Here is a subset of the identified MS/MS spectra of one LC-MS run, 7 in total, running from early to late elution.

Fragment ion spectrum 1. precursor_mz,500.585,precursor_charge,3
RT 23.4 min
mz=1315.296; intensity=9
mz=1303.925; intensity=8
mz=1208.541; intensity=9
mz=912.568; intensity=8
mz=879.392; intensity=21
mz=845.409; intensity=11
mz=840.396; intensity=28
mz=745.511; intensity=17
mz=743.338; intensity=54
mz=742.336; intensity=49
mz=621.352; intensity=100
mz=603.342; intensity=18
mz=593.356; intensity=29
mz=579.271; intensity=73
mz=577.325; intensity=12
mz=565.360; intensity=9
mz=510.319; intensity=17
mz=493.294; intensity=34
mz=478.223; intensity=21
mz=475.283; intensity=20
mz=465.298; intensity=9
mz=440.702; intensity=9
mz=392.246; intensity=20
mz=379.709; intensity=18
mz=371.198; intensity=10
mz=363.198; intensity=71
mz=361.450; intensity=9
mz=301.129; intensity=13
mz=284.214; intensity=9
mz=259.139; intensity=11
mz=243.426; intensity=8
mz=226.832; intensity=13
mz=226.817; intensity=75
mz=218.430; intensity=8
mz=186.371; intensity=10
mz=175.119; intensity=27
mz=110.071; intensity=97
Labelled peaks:
mz,ion
175.12,y1
363.20,y3
478.22,y4
579.27,y5
742.34,y6
879.39,y7
392.25,b1
493.29,b2
621.35,b3
379.71,b4^2
259.14,y2-NH3
475.28,b2-H2O
603.34,b3-H2O
371.20,b4-NH3^2
465.30,a2
593.36,a3
301.13,HY internal
110.07,immonium H
Candidate peptides: {"(+304.21)-STQHYTDSTR": "secure, 99%"}

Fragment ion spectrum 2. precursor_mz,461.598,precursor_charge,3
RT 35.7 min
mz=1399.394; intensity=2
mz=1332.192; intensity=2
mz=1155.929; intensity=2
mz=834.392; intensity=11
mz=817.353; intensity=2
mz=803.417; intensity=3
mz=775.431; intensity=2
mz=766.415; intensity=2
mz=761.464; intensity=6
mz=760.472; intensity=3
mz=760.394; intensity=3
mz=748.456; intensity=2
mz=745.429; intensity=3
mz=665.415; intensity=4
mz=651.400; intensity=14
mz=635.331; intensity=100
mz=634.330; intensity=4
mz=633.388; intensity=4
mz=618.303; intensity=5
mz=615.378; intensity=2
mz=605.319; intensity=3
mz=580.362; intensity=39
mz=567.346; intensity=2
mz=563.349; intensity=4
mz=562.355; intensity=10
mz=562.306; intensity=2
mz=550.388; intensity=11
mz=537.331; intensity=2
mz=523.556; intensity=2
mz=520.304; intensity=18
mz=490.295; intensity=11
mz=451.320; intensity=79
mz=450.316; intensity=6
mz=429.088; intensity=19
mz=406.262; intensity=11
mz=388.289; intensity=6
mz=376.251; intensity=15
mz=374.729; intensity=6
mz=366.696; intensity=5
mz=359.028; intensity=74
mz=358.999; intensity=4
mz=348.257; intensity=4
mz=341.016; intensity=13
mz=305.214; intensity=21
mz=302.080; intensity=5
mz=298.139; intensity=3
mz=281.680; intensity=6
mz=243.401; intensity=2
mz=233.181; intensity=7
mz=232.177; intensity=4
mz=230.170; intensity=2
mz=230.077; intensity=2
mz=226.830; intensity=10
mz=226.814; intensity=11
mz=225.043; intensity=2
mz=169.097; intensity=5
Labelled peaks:
mz,ion
451.32,y1
580.36,y2
651.40,y3
748.46,y4
374.73,y4^2
406.26,b1
520.30,b2
635.33,b3
803.42,b5
562.36,y2-H2O
281.68,y2-H2O^2
633.39,y3-H2O
618.30,b3-NH3
775.43,a5
169.10,PA internal
230.08,ND internal
298.14,PAE internal
305.21,intact tag
Candidate peptides: {"(+304.21)-TNDPAEK(+304.21)": "secure, 99%"}

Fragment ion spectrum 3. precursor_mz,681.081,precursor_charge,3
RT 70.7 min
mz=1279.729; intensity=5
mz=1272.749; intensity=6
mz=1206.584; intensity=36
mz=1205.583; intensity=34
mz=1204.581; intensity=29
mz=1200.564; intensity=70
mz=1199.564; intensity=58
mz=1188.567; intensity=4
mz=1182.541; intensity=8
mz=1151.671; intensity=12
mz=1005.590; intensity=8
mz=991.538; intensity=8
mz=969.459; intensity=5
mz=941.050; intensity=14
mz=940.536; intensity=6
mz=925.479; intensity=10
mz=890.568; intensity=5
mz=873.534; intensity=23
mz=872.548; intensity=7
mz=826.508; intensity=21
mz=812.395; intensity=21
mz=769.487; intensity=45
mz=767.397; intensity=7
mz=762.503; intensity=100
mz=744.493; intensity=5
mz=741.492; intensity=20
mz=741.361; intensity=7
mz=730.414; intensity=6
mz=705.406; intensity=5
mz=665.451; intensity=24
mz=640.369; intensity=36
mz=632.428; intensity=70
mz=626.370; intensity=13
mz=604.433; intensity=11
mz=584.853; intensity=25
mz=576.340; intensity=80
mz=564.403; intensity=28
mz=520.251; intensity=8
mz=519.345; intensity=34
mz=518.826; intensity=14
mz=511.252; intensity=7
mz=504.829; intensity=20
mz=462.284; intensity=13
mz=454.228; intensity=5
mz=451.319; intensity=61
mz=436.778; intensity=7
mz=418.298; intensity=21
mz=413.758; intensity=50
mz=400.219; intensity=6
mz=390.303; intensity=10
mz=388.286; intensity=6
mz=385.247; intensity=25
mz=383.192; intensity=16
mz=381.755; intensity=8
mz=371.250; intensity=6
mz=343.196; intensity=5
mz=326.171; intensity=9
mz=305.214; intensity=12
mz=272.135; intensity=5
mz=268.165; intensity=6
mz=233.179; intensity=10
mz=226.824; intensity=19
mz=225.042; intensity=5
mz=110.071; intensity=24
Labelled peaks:
mz,ion
451.32,y1
564.40,y2
665.45,y3
762.50,y4
381.76,y4^2
890.57,y5
1005.59,y6
1272.75,y9
705.41,y10^2
418.30,b1
519.35,b2
632.43,b3
769.49,b4
385.25,b4^2
826.51,b5
413.76,b5^2
462.28,b6^2
518.83,b7^2
1151.67,b8
576.34,b8^2
1279.73,b9
640.37,b9^2
744.49,y4-H2O
872.55,y5-H2O
873.53,y5-NH3
436.78,y5-H2O^2
730.41,b11-H2O^2
390.30,a1
604.43,a3
741.49,a4
268.17,GPL internal
326.17,PLD internal
383.19,GPLD internal
454.23,PLDQ internal
110.07,immonium H
305.21,intact tag
Candidate peptides: {"(+304.21)-ITLHGPLDQPTLK(+304.21)": "secure, 99%"}
Probably co-isolated: (+304.21)-SMSMAIFNR/2 at m/z 680.86, with b4 741.36, b5 812.40, b6 925.48, y8 969.46

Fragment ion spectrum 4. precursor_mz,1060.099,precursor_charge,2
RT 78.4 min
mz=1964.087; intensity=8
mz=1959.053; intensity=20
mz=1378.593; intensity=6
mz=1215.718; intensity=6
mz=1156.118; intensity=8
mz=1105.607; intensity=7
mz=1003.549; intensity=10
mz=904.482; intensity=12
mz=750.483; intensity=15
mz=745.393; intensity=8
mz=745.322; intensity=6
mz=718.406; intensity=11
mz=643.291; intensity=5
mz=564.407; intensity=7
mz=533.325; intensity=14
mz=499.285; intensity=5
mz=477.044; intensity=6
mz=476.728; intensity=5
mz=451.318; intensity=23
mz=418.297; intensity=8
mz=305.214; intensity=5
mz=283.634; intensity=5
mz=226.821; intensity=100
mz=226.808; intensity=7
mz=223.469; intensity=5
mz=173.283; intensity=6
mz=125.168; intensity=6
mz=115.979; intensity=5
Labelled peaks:
mz,ion
451.32,y1
564.41,y2
750.48,y3
1215.72,y7
418.30,b1
533.33,b2
718.41,b4
904.48,b5
1003.55,b6
305.21,intact tag
Candidate peptides: {"(+304.21)-IDGQWVTHQWLK(+304.21)": "secure, 99%"}

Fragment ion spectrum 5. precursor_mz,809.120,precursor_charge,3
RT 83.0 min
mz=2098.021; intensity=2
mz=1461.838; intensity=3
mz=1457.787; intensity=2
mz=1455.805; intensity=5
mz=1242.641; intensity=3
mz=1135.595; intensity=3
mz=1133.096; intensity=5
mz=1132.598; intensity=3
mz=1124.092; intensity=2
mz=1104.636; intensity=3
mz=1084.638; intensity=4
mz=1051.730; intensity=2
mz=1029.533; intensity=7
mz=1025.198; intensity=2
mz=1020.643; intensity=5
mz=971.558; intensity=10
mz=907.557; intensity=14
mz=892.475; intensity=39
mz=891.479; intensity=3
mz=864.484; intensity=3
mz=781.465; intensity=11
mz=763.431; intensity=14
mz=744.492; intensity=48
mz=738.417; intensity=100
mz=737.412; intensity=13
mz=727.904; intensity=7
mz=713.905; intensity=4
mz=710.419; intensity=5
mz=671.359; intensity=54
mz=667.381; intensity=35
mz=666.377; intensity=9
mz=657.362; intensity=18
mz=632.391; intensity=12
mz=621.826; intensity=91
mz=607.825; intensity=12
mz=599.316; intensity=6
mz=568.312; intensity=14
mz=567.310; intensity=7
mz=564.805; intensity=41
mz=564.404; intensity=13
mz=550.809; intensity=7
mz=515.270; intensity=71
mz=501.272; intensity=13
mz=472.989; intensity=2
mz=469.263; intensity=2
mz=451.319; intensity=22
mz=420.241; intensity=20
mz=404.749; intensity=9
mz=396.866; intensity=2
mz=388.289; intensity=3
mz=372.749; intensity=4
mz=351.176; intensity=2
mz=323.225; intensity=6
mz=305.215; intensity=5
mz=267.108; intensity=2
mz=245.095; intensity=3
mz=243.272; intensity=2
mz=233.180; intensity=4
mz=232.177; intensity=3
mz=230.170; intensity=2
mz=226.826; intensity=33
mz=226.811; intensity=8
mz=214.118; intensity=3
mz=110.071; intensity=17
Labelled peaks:
mz,ion
451.32,y1
564.40,y2
404.75,y4^2
971.56,y5
1084.64,y6
420.24,b1
632.39,b3
763.43,b4
892.48,b5
1029.53,b6
515.27,b6^2
564.81,b7^2
1242.64,b8
621.83,b8^2
671.36,b9^2
727.90,b10^2
744.49,y4-CH4SO
372.75,y4-CH4SO^2
907.56,y5-CH4SO
1020.64,y6-CH4SO
864.48,a5
214.12,VN internal
245.10,PM(+15.99) internal
267.11,EH internal
351.18,HVN internal
110.07,immonium H
305.22,intact tag
Candidate peptides: {"(+304.21)-DVLMEHVNVLYPM(+15.99)LK(+304.21)": "secure, 99%"}

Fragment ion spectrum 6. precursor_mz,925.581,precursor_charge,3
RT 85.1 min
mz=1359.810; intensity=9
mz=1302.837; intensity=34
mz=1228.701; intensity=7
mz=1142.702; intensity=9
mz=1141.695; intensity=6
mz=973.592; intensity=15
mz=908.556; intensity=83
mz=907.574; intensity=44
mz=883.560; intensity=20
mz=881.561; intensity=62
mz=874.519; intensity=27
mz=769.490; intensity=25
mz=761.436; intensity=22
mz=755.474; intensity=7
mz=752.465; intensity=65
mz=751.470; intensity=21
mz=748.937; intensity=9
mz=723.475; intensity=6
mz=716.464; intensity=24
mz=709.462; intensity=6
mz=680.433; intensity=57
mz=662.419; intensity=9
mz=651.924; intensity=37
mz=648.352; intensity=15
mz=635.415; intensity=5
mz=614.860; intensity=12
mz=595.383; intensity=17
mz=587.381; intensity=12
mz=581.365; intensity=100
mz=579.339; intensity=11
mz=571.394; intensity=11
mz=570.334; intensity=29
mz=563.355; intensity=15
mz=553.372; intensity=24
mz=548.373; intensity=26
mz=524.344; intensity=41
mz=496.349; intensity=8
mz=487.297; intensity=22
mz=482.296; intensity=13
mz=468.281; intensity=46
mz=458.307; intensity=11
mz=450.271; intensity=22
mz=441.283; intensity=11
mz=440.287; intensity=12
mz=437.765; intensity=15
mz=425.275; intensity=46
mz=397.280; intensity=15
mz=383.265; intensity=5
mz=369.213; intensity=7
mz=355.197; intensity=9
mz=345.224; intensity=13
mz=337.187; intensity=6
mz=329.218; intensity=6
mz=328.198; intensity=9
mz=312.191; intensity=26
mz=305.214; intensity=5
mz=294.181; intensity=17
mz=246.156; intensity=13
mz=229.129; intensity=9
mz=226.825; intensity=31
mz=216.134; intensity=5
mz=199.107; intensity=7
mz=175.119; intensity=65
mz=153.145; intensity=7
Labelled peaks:
mz,ion
548.37,y2
716.46,y4
1302.84,y7
651.92,y7^2
648.35,b3
761.44,b4
874.52,b5
973.59,b6
1359.81,b10
1228.70,b9-H2O
305.21,intact tag
Candidate peptides: {"(+304.21)-EVDIIVTTALIPGK(+304.21)PAPK(+304.21)": "probable, 90%"}

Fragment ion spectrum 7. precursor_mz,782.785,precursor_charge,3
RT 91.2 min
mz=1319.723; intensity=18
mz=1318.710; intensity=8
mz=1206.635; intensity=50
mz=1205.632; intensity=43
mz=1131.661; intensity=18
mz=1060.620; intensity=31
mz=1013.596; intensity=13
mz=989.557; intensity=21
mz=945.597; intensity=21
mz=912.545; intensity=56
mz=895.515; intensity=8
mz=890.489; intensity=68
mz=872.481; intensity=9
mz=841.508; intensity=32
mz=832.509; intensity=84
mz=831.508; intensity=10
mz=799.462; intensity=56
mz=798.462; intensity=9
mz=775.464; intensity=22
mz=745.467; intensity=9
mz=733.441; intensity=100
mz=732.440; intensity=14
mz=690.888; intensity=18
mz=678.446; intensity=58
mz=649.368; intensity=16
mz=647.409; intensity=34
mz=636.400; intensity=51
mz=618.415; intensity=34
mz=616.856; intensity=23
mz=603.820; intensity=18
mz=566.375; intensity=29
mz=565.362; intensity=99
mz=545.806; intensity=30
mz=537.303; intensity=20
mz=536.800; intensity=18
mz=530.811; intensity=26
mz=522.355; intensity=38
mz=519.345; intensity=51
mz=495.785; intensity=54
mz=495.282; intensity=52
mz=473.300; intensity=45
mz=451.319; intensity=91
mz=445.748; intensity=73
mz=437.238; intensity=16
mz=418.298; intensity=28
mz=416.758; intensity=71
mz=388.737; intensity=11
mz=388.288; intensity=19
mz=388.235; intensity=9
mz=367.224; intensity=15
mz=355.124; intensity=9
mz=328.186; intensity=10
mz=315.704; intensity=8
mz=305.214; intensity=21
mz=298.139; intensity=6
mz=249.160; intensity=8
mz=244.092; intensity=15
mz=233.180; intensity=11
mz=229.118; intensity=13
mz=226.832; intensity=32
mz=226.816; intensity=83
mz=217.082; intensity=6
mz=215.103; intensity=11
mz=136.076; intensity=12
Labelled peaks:
mz,ion
451.32,y1
522.36,y2
636.40,y3
799.46,y4
912.55,y5
1013.60,y6
519.35,b2
618.42,b3
733.44,b4
832.51,b5
945.60,b6
1060.62,b7
1131.66,b8
895.52,y5-NH3
328.19,IVD internal
136.08,immonium Y
305.21,intact tag
Candidate peptides: {"(+304.21)-TIVDVLDATTTLYNAK(+304.21)": "secure, 98%"}

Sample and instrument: Enzyme: trypsin. MS used: Orbitrap Fusion Lumos.